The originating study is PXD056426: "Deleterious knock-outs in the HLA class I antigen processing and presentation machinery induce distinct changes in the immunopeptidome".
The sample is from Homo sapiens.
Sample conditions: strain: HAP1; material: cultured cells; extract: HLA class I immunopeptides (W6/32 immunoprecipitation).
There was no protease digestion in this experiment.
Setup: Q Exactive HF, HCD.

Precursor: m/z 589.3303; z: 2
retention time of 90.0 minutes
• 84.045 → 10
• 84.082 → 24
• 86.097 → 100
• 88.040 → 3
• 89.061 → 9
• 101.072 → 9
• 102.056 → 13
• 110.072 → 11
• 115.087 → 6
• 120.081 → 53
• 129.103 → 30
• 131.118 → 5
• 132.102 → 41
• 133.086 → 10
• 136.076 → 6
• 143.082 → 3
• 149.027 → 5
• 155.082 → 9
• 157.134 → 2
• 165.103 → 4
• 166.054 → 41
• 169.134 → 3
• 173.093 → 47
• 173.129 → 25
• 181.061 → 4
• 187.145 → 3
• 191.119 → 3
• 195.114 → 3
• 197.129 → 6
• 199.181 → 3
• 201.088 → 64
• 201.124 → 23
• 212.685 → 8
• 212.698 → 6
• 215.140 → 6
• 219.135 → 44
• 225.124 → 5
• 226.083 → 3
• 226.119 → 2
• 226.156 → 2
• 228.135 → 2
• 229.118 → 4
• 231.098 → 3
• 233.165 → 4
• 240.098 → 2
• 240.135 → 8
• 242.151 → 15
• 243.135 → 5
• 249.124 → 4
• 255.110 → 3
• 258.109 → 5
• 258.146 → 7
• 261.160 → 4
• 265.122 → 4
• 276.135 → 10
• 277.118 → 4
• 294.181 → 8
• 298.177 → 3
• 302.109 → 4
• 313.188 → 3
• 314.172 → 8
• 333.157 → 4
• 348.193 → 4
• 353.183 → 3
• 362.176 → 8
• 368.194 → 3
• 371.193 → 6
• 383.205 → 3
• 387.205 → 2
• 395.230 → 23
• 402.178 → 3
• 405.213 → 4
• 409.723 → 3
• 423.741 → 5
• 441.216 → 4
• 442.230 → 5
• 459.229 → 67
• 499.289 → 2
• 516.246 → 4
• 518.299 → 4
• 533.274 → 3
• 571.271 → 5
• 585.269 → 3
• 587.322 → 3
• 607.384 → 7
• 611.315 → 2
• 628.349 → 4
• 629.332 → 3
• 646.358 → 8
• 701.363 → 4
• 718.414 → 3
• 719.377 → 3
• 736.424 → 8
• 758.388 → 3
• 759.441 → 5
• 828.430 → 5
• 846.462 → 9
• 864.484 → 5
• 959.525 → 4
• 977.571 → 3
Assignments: 132.102 is y1 | 219.135 is y2 | 607.384 is y5 | 736.424 is y6 | 864.484 is y7 | 977.571 is y8 | 201.088 is b2 | 314.172 is b3 | 442.230 is b4 | 571.271 is b5 | 959.525 is b8 | 201.124 is y2-18 | 718.414 is y6-18 | 423.741 is y7-18^2 | 828.430 is b7-18 | 173.093 is a2 | 215.140 is internal EL-28 | 225.124 is internal EL-18 | 233.165 is internal FL-28 | 240.098 is internal QE-18 | 240.135 is internal EK-18 | 242.151 is internal LQ | 243.135 is internal EL | 258.109 is internal QE | 258.146 is internal EK | 261.160 is internal FL | 348.193 is internal FLS | 353.183 is internal ELQ-18 | 371.193 is internal ELQ | 387.205 is internal EKF-18 | 405.213 is internal EKF | 499.289 is internal LQEK | 518.299 is internal EKFL | 533.274 is internal QEKF | 84.045 is immonium E-18 | 84.082 is immonium K-17 | 86.097 is immonium L/I | 101.072 is immonium Q | 102.056 is immonium E | 120.081 is immonium F
Interpretation: AELQEKFLSL - high, 99%
Modifications: none; Formula: C54H88N12O17; Neutral mass: 1176.646 Da; Order not fixed by the main ion series: A1-E2, K6-L8